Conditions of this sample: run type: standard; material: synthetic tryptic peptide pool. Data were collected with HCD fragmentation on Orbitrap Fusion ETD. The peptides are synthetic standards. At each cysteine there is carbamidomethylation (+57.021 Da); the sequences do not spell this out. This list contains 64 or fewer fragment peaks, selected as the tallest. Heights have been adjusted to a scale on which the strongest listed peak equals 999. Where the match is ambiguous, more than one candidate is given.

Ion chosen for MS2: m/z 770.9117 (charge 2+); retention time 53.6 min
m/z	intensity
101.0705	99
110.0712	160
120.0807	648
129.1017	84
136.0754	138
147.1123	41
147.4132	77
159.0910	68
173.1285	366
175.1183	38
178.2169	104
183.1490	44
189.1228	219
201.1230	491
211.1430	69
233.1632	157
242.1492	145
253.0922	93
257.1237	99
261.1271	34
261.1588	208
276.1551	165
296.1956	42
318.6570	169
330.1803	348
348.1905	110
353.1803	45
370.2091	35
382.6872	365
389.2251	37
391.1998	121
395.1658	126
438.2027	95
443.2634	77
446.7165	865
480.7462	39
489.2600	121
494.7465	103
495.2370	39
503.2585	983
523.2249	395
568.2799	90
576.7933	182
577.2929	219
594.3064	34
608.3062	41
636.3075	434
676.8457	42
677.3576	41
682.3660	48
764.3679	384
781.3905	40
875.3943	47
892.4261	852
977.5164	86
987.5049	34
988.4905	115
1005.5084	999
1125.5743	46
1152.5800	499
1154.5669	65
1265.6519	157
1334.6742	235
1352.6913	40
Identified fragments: 101.07: immonium Q | 110.07: immonium H | 120.08: immonium F | 173.13: internal LS-CO | 189.12: y2 | 201.12: internal LS | 233.16: internal LF-CO | 242.15: internal QL | 253.09: b2 | 257.12: internal QQ | 261.16: internal LF | 276.16: y3 | 330.18: internal FLS-H2O | 348.19: internal FLS | 370.21: internal QLQ | 382.69: b7²⁺ | 395.17: b4 | 438.20: b8-NH3²⁺ | 446.72: b8²⁺ | 494.75: b9-NH3²⁺ | 495.24: a5 | 503.26: b9²⁺ | 523.22: b5 | 568.28: b10-NH3²⁺ | 576.79: b10²⁺ | 577.29: b10²⁺ 13C | 608.31: a6 | 636.31: b6 | 676.85: b12²⁺ | 677.36: b12²⁺ 13C | 764.37: b7 | 875.39: b8-NH3 | 892.43: b8 | 977.52: a9 | 987.50: b9-H2O | 988.49: b9-NH3 | 1005.51: b9 | 1152.58: b10 | 1265.65: b11 | 1334.67: b12-H2O | 1352.69: b12
Candidate: HDAAQLQQLFLSLG (very high)
Mods: none
Formula: C69H109N19O21
Precursor mass error: +2.8 ppm
Explained intensity: 87%
Cleavages seen: 10 of 13
Order not shown by the fragments: H1-D2, L13-G14